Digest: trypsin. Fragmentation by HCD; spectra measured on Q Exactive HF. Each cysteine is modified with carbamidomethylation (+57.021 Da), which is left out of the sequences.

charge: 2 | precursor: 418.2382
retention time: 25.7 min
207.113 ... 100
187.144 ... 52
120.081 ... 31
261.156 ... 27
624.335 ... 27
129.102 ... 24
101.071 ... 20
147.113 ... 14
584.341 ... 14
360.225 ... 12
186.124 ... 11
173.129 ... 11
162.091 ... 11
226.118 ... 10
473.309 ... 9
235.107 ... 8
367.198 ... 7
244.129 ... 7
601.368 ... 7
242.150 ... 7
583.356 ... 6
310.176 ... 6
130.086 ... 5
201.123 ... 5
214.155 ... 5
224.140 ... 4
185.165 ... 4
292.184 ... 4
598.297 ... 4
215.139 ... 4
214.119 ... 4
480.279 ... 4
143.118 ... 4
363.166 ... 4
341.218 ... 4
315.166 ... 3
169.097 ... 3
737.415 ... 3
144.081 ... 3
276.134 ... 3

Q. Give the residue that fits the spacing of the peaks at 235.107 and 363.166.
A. A difference of 128.059 is observed; it matches glutamine (Q), residue mass 128.059.

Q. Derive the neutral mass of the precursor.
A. Computed: 834.462 Da. Method: (m/z − 1.00728) × 2.

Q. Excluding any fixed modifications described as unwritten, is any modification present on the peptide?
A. No, none to report.

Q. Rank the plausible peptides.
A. SFQLVNK
How sure: firm, 99%

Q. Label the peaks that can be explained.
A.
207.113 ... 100 a2
187.144 ... 52 unassigned
120.081 ... 31 immonium F
261.156 ... 27 y2
624.335 ... 27 unassigned
129.102 ... 24 y1-18
101.071 ... 20 immonium Q
147.113 ... 14 y1
584.341 ... 14 y5-17
360.225 ... 12 y3
186.124 ... 11 VN-28 internal
173.129 ... 11 unassigned
162.091 ... 11 unassigned
226.118 ... 10 unassigned
473.309 ... 9 y4
235.107 ... 8 b2
367.198 ... 7 unassigned
244.129 ... 7 y2-17
601.368 ... 7 y5
242.150 ... 7 QL internal
583.356 ... 6 unassigned
310.176 ... 6 unassigned
130.086 ... 5 y1-17
201.123 ... 5 unassigned
214.155 ... 5 QL-28 internal
224.140 ... 4 unassigned
185.165 ... 4 unassigned
292.184 ... 4 unassigned
598.297 ... 4 unassigned
215.139 ... 4 unassigned
214.119 ... 4 VN internal
480.279 ... 4 unassigned
143.118 ... 4 unassigned
363.166 ... 4 b3
341.218 ... 4 QLV internal
315.166 ... 3 unassigned
169.097 ... 3 unassigned
737.415 ... 3 unassigned
144.081 ... 3 unassigned
276.134 ... 3 FQ internal

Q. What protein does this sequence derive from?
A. Dynein alpha chain, flagellar outer arm (ODA11, Q39610), residues 2910 to 2916 (not unique: other genes encoding it, 1).

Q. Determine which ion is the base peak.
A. The ion a2 accounts for m/z 207.113: the first 2 residues (SF), charge 1+, minus CO.

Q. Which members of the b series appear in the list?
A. b2 and b3.